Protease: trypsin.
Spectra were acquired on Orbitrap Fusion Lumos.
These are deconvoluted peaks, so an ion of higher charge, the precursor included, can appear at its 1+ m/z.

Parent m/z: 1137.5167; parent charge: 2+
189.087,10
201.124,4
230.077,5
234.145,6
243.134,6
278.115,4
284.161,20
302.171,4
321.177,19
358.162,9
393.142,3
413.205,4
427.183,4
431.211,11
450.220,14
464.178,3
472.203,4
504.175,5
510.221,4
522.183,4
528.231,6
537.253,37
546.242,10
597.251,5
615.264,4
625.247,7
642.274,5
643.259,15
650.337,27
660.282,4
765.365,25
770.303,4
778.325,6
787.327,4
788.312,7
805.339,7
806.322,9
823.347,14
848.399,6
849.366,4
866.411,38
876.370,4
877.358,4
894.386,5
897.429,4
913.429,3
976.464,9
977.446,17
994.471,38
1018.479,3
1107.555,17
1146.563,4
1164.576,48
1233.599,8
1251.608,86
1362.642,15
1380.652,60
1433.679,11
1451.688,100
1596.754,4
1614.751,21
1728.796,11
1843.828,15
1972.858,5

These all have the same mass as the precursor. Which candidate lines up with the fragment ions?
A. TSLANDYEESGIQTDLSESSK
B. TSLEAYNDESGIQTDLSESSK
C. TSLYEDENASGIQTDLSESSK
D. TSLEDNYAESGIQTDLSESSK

D, which is TSLEDNYAESGIQTDLSESSK. For the b and y ions, the match counts are 16 for A, 18 for B, 14 for C and 24 for D.

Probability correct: 99%
Annotated peaks: 234.15 (y(2)+); 321.18 (y(3)+); 450.22 (y(4)+); 537.25 (y(5)+); 650.34 (y(6)+); 765.37 (y(7)+); 866.41 (y(8)+); 994.47 (y(9)+); 1107.56 (y(10)+); 1164.58 (y(11)+); 1251.61 (y(12)+); 1380.65 (y(13)+); 1451.69 (y(14)+); 1614.75 (y(15)+); 1728.80 (y(16)+); 1843.83 (y(17)+); 1972.86 (y(18)+); 189.09 (b(2)+); 302.17 (b(3)+); 431.21 (b(4)+); 546.24 (b(5)+); 660.28 (b(6)+); 823.35 (b(7)+); 894.39 (b(8)+); 848.40 (y(8)-H2O+); 976.46 (y(9)-H2O+); 977.45 (y(9)-NH3+); 1146.56 (y(11)-H2O+); 1233.60 (y(12)-H2O+); 1362.64 (y(13)-H2O+); 1433.68 (y(14)-H2O+); 1596.75 (y(15)-H2O+); 284.16 (b(3)-H2O+); 413.21 (b(4)-H2O+); 528.23 (b(5)-H2O+); 642.27 (b(6)-H2O+); 643.26 (b(6)-NH3+); 805.34 (b(7)-H2O+); 806.32 (b(7)-NH3+); 876.37 (b(8)-H2O+); 877.36 (b(8)-NH3+); 201.12 (internal SL); 230.08 (internal DN); 243.13 (internal LE); 278.12 (internal NY); 358.16 (internal LED); 393.14 (internal DNY); 464.18 (internal DNYA); 472.20 (internal LEDN); 522.18 (internal EDNY)